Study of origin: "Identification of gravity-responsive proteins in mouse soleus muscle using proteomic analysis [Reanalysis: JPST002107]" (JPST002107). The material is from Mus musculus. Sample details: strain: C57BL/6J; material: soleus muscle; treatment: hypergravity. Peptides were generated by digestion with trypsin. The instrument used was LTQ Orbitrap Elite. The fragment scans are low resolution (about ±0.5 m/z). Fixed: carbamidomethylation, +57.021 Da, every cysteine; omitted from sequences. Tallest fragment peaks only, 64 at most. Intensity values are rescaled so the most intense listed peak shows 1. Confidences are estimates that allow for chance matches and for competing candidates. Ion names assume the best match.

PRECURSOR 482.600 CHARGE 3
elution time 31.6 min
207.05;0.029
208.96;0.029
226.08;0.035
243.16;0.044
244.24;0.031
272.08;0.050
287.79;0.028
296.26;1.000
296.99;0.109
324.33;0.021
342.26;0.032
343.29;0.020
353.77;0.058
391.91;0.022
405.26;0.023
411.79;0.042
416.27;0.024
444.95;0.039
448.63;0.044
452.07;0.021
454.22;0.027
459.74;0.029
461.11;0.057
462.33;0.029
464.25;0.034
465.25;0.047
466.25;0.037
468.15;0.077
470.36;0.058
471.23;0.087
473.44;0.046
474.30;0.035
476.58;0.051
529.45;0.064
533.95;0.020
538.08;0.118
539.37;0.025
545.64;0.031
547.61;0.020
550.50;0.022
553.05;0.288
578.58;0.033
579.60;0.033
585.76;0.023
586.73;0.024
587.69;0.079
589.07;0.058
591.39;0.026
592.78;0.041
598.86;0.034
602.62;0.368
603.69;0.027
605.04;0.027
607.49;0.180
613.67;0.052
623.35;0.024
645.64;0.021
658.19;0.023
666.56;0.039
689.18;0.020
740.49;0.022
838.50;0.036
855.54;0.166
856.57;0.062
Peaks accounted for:
m/z 591.39: y4
m/z 296.26: y4++
m/z 553.05: y9++
m/z 602.62: y10++
m/z 243.16: b2
m/z 342.26: b3
m/z 740.49: b7
m/z 855.54: b8
m/z 607.49: b6-H2O
m/z 856.57: b8 13C
Peptide matches: {"NKVAIVDDPRYR": "high, 99%"}
Mods: none; Theoretical neutral mass: 1444.7787 Da; Intensity explained: 51%; Bond coverage: 4 of 11; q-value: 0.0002; Protein: Myosin-binding protein C, slow-type (Mybpc1, A0A571BEN1); Residues: 1052-1063; Measured neutral mass: 1444.778 Da